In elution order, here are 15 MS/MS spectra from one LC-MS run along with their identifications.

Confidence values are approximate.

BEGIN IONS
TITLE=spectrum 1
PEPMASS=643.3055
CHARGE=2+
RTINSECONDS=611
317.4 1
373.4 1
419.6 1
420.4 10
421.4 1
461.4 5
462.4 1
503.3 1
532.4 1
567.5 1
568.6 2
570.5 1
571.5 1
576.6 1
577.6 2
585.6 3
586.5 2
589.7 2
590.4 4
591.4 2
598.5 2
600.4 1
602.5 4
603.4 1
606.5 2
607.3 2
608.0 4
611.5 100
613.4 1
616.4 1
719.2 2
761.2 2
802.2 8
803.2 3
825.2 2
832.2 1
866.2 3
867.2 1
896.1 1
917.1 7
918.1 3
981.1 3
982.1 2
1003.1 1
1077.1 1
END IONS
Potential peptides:
- (itraq8)-DM(ox)EEASQR (90%)
Mods: an iTRAQ 8-plex tag on the N-terminus and oxidation on M2
Intensity explained: 11%
Neutral mass: 1284.596 Da
Order taken from the database: M2-E3, A5-R8
Assignments: 420.4 b1, 421.4 b1 isotope, 461.4 y4, 462.4 y4 isotope, 590.4 y5, 591.4 y5 isotope

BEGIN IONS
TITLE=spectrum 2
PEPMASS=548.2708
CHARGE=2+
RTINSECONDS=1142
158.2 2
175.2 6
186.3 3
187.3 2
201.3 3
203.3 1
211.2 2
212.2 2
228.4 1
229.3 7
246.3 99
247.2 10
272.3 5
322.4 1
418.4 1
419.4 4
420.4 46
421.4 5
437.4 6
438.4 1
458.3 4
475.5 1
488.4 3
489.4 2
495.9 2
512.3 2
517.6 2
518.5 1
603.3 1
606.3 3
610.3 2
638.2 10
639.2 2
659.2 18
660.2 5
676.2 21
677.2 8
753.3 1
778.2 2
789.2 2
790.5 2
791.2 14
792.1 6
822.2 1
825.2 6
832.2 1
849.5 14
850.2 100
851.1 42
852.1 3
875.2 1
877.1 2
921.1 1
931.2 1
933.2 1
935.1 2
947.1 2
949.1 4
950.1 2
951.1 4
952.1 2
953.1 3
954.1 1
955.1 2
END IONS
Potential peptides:
- (itraq8)-DGNSGDAR (90%)
Mods: an iTRAQ 8-plex tag on the N-terminus
Intensity explained: 70%
Neutral mass: 1094.527 Da
Order taken from the database: G2-D6
Assignments: 158.2 y1-NH3, 175.2 y1, 229.3 y2-NH3, 246.3 y2, 420.4 b1, 421.4 b1 isotope, 488.4 y5-NH3, 659.2 y7-NH3, 660.2 y7-NH3 isotope, 676.2 y7, 677.2 y7 isotope, 850.2 b6, 851.1 b6 isotope

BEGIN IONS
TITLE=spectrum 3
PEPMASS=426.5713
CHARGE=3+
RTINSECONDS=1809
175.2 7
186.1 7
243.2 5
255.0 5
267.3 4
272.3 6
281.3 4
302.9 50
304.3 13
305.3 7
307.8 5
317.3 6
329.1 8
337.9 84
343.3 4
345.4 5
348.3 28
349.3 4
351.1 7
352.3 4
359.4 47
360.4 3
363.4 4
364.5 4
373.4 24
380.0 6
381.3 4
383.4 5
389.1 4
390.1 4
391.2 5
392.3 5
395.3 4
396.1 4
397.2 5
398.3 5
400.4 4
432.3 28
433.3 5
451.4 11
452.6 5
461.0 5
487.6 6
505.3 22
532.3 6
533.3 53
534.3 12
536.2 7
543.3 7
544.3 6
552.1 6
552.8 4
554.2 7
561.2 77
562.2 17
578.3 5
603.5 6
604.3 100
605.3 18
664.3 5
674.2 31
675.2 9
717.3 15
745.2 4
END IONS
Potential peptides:
- (itraq8)-DIAIEQER (98%)
Mods: an iTRAQ 8-plex tag on the N-terminus
Intensity explained: 70%
Neutral mass: 1276.692 Da
Order taken from the database: D1-I2
Assignments: 175.2 y1, 302.9 b3^2, 304.3 y2, 337.9 y5^2, 359.4 b4^2, 373.4 y6^2, 432.3 y3, 433.3 y3 isotope, 505.3 a2, 533.3 b2, 534.3 b2 isotope, 561.2 y4, 562.2 y4 isotope, 604.3 b3, 605.3 b3 isotope, 674.2 y5, 675.2 y5 isotope, 717.3 b4

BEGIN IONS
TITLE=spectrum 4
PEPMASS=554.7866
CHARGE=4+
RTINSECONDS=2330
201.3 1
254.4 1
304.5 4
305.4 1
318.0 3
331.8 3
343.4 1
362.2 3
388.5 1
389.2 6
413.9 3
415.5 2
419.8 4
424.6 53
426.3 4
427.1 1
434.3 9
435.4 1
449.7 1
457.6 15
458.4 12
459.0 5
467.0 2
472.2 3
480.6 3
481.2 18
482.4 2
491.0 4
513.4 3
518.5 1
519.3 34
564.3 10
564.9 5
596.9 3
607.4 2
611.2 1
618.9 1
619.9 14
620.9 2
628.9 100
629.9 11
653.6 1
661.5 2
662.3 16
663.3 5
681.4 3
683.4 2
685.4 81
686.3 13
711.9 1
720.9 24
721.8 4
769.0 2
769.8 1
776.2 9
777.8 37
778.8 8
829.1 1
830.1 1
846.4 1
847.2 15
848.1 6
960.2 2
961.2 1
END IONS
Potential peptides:
- (itraq8)-EDINAIEM(ox)EEDK(itraq8)R (99%)
Mods: an iTRAQ 8-plex tag on the N-terminus, oxidation on M8 and an iTRAQ 8-plex tag on K12
Intensity explained: 65%
Neutral mass: 2215.117 Da
Order taken from the database: D2-I3, M8-E9, E10-R13
Assignments: 426.3 y4^2, 434.3 b1, 435.4 b1 isotope, 457.6 y8^3, 480.6 b6^2, 519.3 y10^3, 564.3 y6^2, 619.9 y7-H2O^2, 628.9 y7^2, 662.3 b3, 663.3 b3 isotope, 685.4 y8^2, 720.9 y9^2, 776.2 b4, 777.8 y10^2, 847.2 b5, 848.1 b5 isotope

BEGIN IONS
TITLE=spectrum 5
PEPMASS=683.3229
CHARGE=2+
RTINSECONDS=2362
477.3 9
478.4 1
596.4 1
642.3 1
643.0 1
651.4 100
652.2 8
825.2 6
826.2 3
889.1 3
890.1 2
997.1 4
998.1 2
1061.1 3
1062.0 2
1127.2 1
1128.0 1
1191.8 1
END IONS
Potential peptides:
- (itraq8)-GDFM(ox)FSADR (90%)
Mods: an iTRAQ 8-plex tag on the N-terminus and oxidation on M4
Intensity explained: 8%
Neutral mass: 1364.631 Da
Order taken from the database: G1-D2, F3-R9
Assignments: 477.3 b2, 478.4 b2 isotope, 596.4 a3

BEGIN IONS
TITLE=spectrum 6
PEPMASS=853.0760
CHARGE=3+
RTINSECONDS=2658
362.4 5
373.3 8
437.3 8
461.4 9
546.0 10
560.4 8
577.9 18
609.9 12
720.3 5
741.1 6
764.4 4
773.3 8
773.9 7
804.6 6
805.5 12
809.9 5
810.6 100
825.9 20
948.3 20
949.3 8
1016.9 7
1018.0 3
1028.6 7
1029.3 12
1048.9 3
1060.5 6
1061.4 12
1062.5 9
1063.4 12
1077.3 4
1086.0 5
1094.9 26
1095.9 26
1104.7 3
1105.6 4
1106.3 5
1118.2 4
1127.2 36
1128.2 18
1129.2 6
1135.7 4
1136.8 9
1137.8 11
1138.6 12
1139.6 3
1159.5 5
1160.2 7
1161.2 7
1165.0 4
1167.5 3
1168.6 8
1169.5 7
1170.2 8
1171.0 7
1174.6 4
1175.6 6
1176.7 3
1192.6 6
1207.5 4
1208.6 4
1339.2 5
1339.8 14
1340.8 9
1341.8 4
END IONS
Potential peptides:
- (itraq8)-GVVC(cam)IDEFDK(itraq8)M(ox)SDM(ox)DR (90%)
Mods: an iTRAQ 8-plex tag on the N-terminus, carbamidomethylation on C4, an iTRAQ 8-plex tag on K10, oxidation on M11 and oxidation on M14
Intensity explained: 15%
Neutral mass: 2556.206 Da
Order taken from the database: C4-D6, F8-D9, K10-D13, M14-R16
Assignments: 362.4 b1, 437.3 y3, 461.4 b2, 560.4 b3, 609.9 y7^2, 741.1 y9^2, 805.5 y10^2, 1061.4 b13^2, 1339.8 b9, 1340.8 b9 isotope

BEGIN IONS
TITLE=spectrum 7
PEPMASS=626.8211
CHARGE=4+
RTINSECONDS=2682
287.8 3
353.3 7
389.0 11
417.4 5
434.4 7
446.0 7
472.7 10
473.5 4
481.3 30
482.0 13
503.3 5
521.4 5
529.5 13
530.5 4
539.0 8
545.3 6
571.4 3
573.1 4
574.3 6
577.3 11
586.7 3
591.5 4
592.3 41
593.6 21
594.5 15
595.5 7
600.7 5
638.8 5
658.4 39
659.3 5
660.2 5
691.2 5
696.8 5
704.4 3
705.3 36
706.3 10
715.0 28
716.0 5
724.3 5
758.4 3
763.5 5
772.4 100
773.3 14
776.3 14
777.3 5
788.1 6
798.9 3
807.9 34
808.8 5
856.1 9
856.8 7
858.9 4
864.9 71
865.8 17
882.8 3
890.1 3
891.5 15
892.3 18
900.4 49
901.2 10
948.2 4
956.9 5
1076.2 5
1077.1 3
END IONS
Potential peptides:
- (itraq8)-ESALANADLEEIRQDQGQGR (99%)
Mods: an iTRAQ 8-plex tag on the N-terminus
Intensity explained: 67%
Neutral mass: 2503.255 Da
Order taken from the database: E1-S2, Q14-D15, Q16-R20
Assignments: 472.7 y8^2, 481.3 b7^2, 521.4 b2, 529.5 y9^2, 545.3 y5, 574.3 b3-H2O, 577.3 y15^3, 592.3 b3, 658.4 y11^2, 705.3 b4, 706.3 b4 isotope, 715.0 y12^2, 724.3 b11^2, 758.4 b5-H2O, 772.4 y13^2, 776.3 b5, 777.3 b5 isotope, 807.9 y14^2, 856.1 y15-H2O^2, 858.9 b13^2, 864.9 y15^2, 891.5 y16-H2O^2, 900.4 y16^2, 956.9 y17^2

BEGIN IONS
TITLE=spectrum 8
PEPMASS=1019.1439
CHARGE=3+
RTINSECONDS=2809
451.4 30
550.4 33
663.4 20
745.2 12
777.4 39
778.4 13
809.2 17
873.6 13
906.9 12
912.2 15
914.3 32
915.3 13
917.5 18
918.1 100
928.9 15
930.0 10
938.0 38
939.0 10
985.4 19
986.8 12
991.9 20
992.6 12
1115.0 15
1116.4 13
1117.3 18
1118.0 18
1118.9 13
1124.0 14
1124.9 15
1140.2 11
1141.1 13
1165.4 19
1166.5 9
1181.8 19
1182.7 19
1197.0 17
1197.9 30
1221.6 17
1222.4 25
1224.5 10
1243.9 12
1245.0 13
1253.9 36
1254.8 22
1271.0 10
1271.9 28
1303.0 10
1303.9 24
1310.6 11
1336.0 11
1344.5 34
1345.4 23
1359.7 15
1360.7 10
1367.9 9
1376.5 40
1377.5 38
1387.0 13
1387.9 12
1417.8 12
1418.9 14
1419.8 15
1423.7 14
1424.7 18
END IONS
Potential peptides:
- (ac)-M(ox)DGYQRPC(cam)DEIGFNAEEAHNIVK(itraq8) (99%)
Mods: acetylation on the N-terminus, oxidation on M1, carbamidomethylation on C8 and an iTRAQ 8-plex tag on K23
Intensity explained: 42%
Neutral mass: 3054.410 Da
Order taken from the database: M1-D2, G3-R6, P7-D9, G12-A15
Assignments: 451.4 y1, 550.4 y2, 663.4 y3, 777.4 y4, 778.4 y4 isotope, 809.2 b6, 873.6 y13^2, 906.9 b15^2, 914.3 y5, 915.3 y5 isotope, 918.1 y21^3, 938.0 y14^2, 985.4 y6, 1124.0 y17^2, 1140.2 b19^2, 1197.0 b20^2, 1253.9 b21^2, 1303.0 b22^2, 1376.5 y21^2, 1423.7 b11

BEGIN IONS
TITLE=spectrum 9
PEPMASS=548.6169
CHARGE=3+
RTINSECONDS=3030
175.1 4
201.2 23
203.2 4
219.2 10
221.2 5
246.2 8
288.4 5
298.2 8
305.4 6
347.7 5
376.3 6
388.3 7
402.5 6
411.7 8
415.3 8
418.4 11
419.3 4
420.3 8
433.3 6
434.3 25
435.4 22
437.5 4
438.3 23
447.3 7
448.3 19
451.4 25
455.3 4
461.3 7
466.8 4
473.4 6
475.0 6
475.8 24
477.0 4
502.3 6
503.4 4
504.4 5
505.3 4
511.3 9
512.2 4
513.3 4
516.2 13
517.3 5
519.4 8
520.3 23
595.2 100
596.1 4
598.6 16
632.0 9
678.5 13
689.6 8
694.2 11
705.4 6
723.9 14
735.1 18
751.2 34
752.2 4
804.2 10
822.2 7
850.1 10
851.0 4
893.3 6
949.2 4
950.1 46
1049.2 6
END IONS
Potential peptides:
- (itraq8)-LDSDSAGVFC(cam)IR (99%)
Mods: an iTRAQ 8-plex tag on the N-terminus and carbamidomethylation on C10
Intensity explained: 52%
Neutral mass: 1642.829 Da
Order taken from the database: D2-D4
Assignments: 175.1 y1, 298.2 y4^2, 347.7 y5^2, 411.7 y7^2, 418.4 b1, 419.3 b1 isotope, 438.3 b6-H2O^2, 448.3 y3, 455.3 y8^2, 475.8 b7^2, 516.2 b8-H2O^2 or b2-NH3, 595.2 y4, 596.1 y4 isotope, 598.6 b9^2, 678.5 b10^2, 694.2 y5, 735.1 b4 or b11^2, 751.2 y6, 752.2 y6 isotope, 804.2 b5-H2O, 893.3 b6, 950.1 b7

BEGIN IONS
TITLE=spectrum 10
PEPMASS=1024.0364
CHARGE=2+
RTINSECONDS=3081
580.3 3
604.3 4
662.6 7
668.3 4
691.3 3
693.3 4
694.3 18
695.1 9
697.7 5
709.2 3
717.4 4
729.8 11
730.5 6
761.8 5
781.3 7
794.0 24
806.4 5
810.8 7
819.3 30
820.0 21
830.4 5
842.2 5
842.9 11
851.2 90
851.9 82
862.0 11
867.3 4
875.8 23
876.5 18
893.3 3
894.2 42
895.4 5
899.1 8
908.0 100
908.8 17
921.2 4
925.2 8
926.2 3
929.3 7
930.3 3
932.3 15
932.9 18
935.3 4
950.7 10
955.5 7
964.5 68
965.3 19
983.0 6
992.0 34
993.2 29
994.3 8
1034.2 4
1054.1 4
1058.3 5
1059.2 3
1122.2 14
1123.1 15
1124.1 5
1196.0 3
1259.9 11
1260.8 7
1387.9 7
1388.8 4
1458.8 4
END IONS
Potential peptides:
- (itraq8)-SM(ox)ELLVEHQAQDILT (99%)
Mods: an iTRAQ 8-plex tag on the N-terminus and oxidation on M2
Intensity explained: 43%
Neutral mass: 2046.058 Da
Order taken from the database: S1-E3, H8-Q9, Q11-D12
Assignments: 668.3 b3, 694.3 b9^2, 729.8 b10^2, 781.3 b4, 819.3 y14-H2O^2, 851.2 b12^2, 894.2 b5, 895.4 b5 isotope, 908.0 b13^2, 925.2 y8, 926.2 y8 isotope, 964.5 b14^2, 1054.1 y9, 1122.2 b7

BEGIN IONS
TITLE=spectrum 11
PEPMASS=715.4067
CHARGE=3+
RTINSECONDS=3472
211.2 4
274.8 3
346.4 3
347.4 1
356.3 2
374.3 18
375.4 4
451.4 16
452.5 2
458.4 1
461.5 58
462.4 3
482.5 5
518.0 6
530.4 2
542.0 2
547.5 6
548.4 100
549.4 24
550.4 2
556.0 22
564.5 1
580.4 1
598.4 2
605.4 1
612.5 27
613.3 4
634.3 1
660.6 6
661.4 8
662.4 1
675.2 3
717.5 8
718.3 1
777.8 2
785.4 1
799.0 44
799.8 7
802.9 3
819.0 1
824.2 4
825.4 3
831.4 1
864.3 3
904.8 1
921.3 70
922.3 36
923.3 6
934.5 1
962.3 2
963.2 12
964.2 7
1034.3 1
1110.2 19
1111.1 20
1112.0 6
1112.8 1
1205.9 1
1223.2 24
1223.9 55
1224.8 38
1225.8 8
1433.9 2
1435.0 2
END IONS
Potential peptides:
- (itraq8)-SIEDDVFIPLYPK(itraq8) (99%)
Mods: an iTRAQ 8-plex tag on the N-terminus and an iTRAQ 8-plex tag on K13
Intensity explained: 65%
Neutral mass: 2143.198 Da
Order taken from the database: S1-D5, P12-K13
Assignments: 356.3 y3^2, 461.5 y5^2, 518.0 y6^2, 548.4 y2, 549.4 y2 isotope, 556.0 b7^2, 612.5 b8^2, 660.6 b9^2, 717.5 b10^2, 799.0 b11^2, 824.2 y4, 864.3 b5, 921.3 y5, 922.3 y5 isotope, 963.2 b6, 964.2 b6 isotope, 1110.2 b7, 1223.2 b8

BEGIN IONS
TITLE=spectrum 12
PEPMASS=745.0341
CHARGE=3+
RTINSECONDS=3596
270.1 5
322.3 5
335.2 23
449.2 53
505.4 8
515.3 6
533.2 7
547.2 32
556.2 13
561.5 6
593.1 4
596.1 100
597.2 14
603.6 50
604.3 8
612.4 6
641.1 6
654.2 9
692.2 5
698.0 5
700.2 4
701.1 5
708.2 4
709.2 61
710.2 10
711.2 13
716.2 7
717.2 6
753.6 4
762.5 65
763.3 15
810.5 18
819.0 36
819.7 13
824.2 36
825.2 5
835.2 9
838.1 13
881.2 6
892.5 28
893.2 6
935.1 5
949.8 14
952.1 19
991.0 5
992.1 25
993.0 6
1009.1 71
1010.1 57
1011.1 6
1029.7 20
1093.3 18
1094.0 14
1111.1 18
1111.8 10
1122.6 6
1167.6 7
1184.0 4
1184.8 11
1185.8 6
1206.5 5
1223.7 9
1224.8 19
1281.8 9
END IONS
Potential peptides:
- (itraq8)-SGDFLGETIGNELFNC(cam)R (99%)
Mods: an iTRAQ 8-plex tag on the N-terminus and carbamidomethylation on C16
Intensity explained: 69%
Neutral mass: 2232.080 Da
Order taken from the database: S1-D3, F14-N15
Assignments: 335.2 y2, 449.2 y3 or b2, 505.4 y8^2, 547.2 b8-H2O^2, 556.2 b8^2, 561.5 y9^2, 596.1 y4, 597.2 y4 isotope, 612.4 y10^2, 641.1 b10^2, 692.2 y5-NH3, 709.2 y5, 710.2 y5 isotope, 711.2 b4, 762.5 b12^2, 810.5 b13-H2O^2, 819.0 b13^2, 824.2 b5, 825.2 b5 isotope, 835.2 y14^2, 838.1 y6, 881.2 b6, 892.5 y15^2 or b14^2, 949.8 b15^2, 952.1 y7, 1009.1 y8, 1010.1 y8 isotope, 1029.7 b16^2, 1223.7 y10

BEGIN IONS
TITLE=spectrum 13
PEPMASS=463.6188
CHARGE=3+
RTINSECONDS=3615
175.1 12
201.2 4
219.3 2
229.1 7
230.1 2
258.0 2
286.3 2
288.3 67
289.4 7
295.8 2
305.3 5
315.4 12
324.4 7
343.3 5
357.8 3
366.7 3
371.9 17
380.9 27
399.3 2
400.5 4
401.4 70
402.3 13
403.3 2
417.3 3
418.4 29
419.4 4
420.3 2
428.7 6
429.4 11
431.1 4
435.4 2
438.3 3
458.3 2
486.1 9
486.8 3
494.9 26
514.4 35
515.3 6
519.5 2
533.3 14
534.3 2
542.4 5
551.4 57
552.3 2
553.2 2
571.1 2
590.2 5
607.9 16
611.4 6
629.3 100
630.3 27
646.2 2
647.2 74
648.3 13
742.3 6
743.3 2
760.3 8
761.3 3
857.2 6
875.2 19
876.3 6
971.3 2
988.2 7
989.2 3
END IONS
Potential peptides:
- (itraq8)-LDGGLDLLLR (99%)
Mods: an iTRAQ 8-plex tag on the N-terminus
Intensity explained: 79%
Neutral mass: 1387.835 Da
Order taken from the database: none
Assignments: 175.1 y1, 201.2 y3^2, 288.3 y2, 315.4 y5^2, 371.9 y6^2 or b5-H2O^2, 380.9 b5^2, 400.5 y7^2, 401.4 y3, 402.3 y3 isotope, 418.4 b1, 419.4 b1 isotope, 438.3 b6^2, 486.1 b7-H2O^2 or y9^2, 494.9 b7^2, 514.4 y4, 533.3 b2, 534.3 b2 isotope, 551.4 b8^2, 590.2 b3, 607.9 b9^2, 629.3 y5, 630.3 y5 isotope, 647.2 b4, 648.3 b4 isotope

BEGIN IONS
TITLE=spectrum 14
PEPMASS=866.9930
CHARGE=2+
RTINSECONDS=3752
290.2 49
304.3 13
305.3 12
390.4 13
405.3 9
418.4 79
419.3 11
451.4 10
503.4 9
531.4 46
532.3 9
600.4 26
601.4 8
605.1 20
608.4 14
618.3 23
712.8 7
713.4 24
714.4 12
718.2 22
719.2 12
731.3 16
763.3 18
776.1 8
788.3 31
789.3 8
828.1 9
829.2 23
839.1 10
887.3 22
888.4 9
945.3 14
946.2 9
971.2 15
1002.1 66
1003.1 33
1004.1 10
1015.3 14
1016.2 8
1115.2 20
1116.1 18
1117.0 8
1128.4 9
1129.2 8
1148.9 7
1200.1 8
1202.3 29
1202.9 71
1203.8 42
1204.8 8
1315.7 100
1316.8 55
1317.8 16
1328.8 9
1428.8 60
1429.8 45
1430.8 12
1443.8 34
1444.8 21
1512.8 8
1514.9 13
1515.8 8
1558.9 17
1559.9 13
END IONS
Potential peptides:
- (itraq8)-LLSLGVQLAEDDR (99%)
Mods: an iTRAQ 8-plex tag on the N-terminus
Intensity explained: 65%
Neutral mass: 1731.971 Da
Order taken from the database: A9-E10
Assignments: 290.2 y2, 390.4 a1, 405.3 y3, 418.4 b1, 419.3 b1 isotope, 503.4 a2, 531.4 b2, 532.3 b2 isotope, 600.4 b3-H2O, 601.4 b3-H2O isotope, 605.1 y5, 618.3 b3, 713.4 b4-H2O, 714.4 b4-H2O isotope, 718.2 y6, 719.2 y6 isotope, 731.3 b4, 788.3 b5, 789.3 b5 isotope, 887.3 b6, 888.4 b6 isotope, 945.3 y8, 946.2 y8 isotope, 1002.1 y9, 1003.1 y9 isotope, 1015.3 b7, 1016.2 b7 isotope, 1115.2 y10, 1128.4 b8, 1202.3 y11, 1315.7 y12, 1316.8 y12 isotope, 1328.8 b10, 1443.8 b11, 1444.8 b11 isotope, 1558.9 b12, 1559.9 b12 isotope

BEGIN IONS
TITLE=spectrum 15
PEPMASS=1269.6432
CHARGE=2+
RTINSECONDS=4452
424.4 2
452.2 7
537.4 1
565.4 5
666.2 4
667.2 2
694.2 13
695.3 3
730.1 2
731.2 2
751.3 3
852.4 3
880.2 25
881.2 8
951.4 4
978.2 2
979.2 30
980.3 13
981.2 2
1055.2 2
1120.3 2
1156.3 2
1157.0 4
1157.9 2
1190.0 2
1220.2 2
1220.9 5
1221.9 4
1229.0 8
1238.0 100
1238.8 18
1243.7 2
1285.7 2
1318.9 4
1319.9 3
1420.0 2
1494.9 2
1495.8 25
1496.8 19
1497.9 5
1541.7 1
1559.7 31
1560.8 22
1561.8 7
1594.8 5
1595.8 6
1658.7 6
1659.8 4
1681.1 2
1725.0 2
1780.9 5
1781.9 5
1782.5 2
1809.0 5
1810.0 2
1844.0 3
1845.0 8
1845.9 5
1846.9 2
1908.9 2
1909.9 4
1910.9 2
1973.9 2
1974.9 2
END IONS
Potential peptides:
- (itraq8)-FLEGEVPLETFLESFSSM(ox)R (99%)
Mods: an iTRAQ 8-plex tag on the N-terminus and oxidation on M18
Intensity explained: 36%
Neutral mass: 2537.272 Da
Order taken from the database: P7-E9, T10-E13, S14-R19
Assignments: 452.2 b1, 537.4 a2, 565.4 b2, 694.2 b3, 695.3 b3 isotope, 730.1 y6, 751.3 b4, 852.4 a5, 880.2 b5, 881.2 b5 isotope, 951.4 a6, 1318.9 b9, 1319.9 b9 isotope, 1559.7 y13, 1560.8 y13 isotope, 1658.7 y14, 1659.8 y14 isotope, 1780.9 a13, 1809.0 b13, 1810.0 b13 isotope, 1845.0 y16, 1845.9 y16 isotope

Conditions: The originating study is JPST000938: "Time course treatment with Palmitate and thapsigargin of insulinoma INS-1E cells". The sample was taken from Rattus rattus. Sample conditions: material: INS-1E insulinoma cells; strain: INS-1E. Digest: trypsin. These are CID spectra acquired on LTQ Orbitrap Velos. Low-resolution MS/MS; allow 0.5 m/z on fragment masses.